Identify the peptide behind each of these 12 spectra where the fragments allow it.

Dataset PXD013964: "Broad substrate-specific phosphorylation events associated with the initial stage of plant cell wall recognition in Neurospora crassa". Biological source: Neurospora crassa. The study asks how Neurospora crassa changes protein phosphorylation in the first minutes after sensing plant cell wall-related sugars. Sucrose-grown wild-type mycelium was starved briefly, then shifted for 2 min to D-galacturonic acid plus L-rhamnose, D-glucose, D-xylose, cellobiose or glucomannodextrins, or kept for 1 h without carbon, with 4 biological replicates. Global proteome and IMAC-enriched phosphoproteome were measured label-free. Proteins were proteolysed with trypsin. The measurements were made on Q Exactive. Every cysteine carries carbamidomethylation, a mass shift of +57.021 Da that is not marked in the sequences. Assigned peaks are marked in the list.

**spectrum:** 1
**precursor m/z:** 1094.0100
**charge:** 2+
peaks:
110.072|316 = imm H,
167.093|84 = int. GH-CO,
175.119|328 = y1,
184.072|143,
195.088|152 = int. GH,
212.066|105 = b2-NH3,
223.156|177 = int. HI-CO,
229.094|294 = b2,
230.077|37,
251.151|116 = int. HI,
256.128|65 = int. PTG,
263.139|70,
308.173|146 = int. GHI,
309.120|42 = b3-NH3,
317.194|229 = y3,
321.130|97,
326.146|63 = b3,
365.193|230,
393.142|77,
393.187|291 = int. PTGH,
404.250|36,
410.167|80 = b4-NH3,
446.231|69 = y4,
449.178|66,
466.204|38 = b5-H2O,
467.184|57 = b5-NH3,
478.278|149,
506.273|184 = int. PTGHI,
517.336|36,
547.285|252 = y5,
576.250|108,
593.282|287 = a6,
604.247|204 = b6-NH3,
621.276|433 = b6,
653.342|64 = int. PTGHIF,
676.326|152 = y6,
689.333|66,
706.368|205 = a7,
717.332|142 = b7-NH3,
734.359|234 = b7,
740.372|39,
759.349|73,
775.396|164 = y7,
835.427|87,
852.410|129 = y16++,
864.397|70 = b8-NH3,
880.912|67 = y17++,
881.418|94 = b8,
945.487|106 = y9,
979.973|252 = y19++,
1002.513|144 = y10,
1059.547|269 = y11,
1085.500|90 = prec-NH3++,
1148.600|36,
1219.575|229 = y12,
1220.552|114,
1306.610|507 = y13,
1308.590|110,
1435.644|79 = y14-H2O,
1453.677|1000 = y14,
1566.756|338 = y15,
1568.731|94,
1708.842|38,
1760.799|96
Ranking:
  NNPTGHIFSCGGGIVETEAAR (very strong, 99%)
Observed mass: 2186.005 Da
Residues whose order the peaks leave open: G13-I14

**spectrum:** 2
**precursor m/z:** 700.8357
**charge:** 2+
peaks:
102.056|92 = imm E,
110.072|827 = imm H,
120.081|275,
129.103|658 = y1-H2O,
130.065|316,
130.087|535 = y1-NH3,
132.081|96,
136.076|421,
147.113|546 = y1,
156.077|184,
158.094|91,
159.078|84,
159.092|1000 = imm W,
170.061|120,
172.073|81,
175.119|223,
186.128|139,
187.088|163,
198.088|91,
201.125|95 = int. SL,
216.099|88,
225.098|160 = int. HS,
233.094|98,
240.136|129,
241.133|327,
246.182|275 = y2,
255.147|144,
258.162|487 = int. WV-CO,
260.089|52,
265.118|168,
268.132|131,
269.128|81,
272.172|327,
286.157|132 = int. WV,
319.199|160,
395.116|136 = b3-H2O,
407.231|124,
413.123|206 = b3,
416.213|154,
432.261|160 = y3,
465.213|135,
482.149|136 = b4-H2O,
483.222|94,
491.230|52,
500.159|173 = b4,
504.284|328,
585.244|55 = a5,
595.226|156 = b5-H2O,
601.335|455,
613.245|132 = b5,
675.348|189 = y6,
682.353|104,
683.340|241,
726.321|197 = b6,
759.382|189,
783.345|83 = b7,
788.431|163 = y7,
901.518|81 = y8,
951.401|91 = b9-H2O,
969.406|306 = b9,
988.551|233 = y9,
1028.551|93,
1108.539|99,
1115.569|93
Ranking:
  CDHSLLGGEWVK (very strong, 99%)
Observed mass: 1399.657 Da
Residues whose order the peaks leave open: C1-H3, G8-E9

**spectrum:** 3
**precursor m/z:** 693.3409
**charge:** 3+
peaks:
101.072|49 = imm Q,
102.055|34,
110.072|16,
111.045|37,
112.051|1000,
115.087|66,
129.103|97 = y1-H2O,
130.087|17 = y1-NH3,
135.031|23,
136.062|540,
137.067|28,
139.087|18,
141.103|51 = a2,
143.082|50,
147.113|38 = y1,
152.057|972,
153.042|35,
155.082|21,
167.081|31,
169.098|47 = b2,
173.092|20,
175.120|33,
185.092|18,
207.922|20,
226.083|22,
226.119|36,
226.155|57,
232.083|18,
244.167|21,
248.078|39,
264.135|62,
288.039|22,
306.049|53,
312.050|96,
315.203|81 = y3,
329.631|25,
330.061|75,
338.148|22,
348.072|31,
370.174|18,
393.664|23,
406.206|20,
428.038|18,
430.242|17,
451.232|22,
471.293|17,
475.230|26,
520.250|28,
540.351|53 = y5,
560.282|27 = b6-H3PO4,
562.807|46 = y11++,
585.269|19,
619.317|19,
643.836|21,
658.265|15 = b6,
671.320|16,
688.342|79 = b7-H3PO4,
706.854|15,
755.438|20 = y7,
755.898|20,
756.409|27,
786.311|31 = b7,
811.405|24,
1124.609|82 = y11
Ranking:
  APS[Phospho]PPQQPAPGSQSQPKPAK (strong, 90%)
Observed mass: 2077.001 Da
Residues whose order the peaks leave open: A1-P2, S3-Q6, P8-A9, P10-Q13, S14-Q15, P16-K17, P18-A19

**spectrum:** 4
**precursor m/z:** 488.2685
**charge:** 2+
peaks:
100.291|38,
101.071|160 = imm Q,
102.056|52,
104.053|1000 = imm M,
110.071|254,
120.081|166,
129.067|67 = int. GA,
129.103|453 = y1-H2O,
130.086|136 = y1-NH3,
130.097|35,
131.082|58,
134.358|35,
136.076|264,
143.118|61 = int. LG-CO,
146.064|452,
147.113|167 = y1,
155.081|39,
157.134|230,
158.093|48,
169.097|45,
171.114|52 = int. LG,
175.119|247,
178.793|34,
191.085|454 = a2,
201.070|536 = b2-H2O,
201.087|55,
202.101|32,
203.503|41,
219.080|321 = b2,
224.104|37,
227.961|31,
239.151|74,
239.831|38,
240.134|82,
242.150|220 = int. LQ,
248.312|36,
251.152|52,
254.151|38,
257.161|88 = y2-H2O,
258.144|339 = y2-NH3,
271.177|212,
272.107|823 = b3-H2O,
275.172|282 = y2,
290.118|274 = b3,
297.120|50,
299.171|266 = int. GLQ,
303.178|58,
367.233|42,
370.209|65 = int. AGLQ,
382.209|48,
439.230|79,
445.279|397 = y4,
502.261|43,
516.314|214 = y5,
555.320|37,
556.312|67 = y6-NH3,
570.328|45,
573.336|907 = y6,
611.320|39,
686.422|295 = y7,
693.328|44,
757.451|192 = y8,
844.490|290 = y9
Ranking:
  MSALGAGLQK (very strong, 99%)
Observed mass: 974.522 Da
Residues whose order the peaks leave open: G7-L8

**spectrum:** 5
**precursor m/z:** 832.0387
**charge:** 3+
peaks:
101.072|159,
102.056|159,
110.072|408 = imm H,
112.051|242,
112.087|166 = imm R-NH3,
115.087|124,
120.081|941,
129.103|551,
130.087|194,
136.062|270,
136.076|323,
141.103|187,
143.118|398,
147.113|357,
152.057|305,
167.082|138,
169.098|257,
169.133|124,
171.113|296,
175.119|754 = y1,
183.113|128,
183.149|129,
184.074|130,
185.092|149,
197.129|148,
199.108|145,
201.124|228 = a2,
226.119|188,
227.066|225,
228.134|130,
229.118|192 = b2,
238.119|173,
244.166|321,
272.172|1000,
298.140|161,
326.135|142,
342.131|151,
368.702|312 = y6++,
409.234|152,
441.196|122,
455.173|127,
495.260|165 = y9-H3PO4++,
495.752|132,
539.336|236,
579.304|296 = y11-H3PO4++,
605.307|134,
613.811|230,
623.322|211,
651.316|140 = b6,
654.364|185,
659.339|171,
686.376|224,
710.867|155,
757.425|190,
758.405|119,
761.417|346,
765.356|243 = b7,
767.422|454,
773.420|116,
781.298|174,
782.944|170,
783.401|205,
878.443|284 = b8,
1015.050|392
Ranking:
  LDLDGHNLPPS[Phospho]PAPSS[Phospho]PHNGRR (moderate, 65%)
  LDLDGHNLPPS[Phospho]PAPS[Phospho]SPHNGRR (very weak, 20%)
Observed mass: 2493.094 Da

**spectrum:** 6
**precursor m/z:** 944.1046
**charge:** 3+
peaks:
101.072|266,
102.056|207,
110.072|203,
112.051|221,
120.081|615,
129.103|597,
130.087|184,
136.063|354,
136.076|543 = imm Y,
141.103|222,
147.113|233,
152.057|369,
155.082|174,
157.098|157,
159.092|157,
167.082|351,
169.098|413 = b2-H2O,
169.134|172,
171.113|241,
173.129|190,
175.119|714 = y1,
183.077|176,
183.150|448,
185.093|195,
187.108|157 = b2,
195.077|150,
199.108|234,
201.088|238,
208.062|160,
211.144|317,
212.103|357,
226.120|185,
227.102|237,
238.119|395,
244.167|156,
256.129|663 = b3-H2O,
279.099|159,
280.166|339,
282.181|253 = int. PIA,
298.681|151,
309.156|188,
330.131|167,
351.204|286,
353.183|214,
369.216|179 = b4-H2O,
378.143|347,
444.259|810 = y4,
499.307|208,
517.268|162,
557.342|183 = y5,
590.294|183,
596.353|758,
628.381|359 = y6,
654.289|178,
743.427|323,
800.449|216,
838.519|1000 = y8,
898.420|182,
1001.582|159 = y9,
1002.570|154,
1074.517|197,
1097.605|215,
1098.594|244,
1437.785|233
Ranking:
  VSSIPNSNSAT[Phospho]PAAS[Phospho]PTSYPIALPATR (very weak, 15%)
  VSSIPNSNSATPAAS[Phospho]PTS[Phospho]YPIALPATR (very weak, 10%)
  VSS[Phospho]IPNSNSATPAAS[Phospho]PTSYPIALPATR (very weak, 5%)
  VSSIPNSNS[Phospho]ATPAAS[Phospho]PTSYPIALPATR (very weak, 5%)
Observed mass: 2829.292 Da

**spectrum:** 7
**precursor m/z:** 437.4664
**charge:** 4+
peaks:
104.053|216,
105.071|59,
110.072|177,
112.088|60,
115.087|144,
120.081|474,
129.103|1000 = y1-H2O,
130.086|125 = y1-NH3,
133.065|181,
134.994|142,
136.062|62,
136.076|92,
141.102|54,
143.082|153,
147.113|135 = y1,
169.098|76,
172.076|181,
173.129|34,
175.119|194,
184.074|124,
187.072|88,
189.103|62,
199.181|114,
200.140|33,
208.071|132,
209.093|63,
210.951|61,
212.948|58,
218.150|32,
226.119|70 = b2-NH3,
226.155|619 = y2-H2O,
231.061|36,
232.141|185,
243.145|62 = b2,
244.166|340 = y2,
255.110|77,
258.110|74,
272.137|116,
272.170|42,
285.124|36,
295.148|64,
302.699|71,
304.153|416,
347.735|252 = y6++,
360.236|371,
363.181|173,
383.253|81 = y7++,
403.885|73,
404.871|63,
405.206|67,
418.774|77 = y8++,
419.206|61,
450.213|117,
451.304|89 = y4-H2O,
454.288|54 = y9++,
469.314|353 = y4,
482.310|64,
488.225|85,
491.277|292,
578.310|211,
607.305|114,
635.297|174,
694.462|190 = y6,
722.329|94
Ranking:
  NKAT[Phospho]DDDAAAPKPKPK (very strong, 99%)
Observed mass: 1745.836 Da
Residues whose order the peaks leave open: N1-K2, A3-D7, P11-K12, P13-K14

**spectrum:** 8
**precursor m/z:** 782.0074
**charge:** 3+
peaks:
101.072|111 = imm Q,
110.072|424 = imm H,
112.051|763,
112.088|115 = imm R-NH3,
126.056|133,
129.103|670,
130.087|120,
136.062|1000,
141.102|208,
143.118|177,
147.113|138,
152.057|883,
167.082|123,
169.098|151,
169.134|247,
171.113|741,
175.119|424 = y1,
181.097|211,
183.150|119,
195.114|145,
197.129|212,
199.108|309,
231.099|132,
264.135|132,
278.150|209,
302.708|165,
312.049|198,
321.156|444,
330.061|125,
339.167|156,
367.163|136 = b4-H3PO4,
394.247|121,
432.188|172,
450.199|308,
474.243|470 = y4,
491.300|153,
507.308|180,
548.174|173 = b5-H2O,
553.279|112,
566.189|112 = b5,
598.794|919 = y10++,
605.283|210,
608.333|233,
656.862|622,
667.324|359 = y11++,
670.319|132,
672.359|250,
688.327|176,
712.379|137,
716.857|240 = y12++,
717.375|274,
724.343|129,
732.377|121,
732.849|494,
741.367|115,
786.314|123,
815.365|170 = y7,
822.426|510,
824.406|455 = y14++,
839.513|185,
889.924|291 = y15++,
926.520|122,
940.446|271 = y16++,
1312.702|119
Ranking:
  [Gln->pyro-Glu]-QS[Phospho]SVTMSQVHPQRPEDGNQR (weak, 55%)
  [Gln->pyro-Glu]-QSS[Phospho]VTMSQVHPQRPEDGNQR (very weak, 35%)
Observed mass: 2343.000 Da

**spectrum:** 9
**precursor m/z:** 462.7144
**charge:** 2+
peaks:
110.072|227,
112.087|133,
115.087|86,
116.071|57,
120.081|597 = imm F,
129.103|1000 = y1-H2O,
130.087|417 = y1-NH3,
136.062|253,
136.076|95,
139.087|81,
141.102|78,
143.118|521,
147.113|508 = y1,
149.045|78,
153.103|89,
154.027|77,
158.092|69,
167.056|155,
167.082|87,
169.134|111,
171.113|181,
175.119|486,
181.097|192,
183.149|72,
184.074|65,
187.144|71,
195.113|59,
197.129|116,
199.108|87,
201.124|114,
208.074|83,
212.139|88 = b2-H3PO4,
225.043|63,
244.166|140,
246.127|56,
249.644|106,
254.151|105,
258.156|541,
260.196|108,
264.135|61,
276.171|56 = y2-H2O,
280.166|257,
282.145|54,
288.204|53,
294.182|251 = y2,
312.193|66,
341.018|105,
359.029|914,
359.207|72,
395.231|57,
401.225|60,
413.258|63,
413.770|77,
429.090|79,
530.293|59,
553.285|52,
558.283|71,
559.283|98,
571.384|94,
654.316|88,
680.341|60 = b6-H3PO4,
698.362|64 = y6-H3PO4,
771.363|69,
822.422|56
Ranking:
  KT[Phospho]SSFFK (moderate, 80%)
  KTS[Phospho]SFFK (very weak, 15%)
  KTSS[Phospho]FFK (very weak, 5%)
Observed mass: 923.414 Da

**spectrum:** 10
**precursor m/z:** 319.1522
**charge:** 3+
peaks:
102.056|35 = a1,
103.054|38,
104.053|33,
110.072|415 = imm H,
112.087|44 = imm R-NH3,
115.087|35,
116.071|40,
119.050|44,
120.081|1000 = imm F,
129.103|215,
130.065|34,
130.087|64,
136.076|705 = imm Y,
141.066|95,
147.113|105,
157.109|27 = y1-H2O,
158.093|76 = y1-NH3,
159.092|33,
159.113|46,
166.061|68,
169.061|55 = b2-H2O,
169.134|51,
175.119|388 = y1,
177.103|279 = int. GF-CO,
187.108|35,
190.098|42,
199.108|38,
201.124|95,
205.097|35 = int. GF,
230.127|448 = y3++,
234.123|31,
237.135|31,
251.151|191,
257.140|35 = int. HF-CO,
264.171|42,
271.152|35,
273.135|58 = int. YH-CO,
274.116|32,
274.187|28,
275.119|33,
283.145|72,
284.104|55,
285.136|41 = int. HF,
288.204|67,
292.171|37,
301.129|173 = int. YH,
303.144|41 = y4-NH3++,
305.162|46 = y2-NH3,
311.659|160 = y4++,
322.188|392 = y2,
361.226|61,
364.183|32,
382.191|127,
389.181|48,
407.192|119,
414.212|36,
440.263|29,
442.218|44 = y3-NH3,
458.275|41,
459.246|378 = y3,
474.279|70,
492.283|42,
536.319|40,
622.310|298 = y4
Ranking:
  EGFYHFR (very strong, 99%)
Observed mass: 954.435 Da
Residues whose order the peaks leave open: E1-F3

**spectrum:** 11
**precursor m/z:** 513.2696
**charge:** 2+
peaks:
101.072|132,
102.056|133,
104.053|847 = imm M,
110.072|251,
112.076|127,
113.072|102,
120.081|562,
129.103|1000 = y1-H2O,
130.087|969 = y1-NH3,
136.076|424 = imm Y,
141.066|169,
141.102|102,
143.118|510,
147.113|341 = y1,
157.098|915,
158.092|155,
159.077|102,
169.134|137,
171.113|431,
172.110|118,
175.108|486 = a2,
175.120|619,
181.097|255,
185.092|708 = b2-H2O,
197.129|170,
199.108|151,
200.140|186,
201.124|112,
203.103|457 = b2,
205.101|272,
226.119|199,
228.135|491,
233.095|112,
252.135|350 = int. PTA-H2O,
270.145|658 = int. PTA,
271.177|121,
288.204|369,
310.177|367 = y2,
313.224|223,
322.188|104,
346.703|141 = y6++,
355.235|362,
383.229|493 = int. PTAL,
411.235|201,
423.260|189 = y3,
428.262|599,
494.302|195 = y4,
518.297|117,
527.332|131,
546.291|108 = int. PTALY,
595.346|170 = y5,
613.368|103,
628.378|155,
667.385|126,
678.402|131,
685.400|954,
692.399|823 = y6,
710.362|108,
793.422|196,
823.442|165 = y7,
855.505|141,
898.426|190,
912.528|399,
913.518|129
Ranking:
  TTMPTALYK (very strong, 99%)
Observed mass: 1024.525 Da
Residues whose order the peaks leave open: none

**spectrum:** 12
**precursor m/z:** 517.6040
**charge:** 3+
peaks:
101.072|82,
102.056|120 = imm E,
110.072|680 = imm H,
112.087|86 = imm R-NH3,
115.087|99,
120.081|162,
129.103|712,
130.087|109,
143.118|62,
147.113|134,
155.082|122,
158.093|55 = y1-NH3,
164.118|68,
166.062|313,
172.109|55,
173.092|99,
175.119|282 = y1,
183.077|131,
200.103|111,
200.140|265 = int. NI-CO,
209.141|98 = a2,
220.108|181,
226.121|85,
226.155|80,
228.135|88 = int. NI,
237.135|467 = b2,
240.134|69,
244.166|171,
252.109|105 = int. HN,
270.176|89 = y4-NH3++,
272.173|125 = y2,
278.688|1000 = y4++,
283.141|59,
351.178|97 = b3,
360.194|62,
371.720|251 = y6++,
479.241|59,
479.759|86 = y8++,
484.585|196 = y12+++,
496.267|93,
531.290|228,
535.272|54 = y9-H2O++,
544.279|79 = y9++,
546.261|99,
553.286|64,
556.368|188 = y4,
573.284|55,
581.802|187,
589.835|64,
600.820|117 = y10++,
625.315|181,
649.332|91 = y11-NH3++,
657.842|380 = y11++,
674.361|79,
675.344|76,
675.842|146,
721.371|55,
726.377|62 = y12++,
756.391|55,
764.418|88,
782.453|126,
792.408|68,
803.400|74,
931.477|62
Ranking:
  VHNIETDADKRPR (very strong, 99%)
Observed mass: 1549.790 Da
Residues whose order the peaks leave open: T6-D7, A8-D9, K10-R11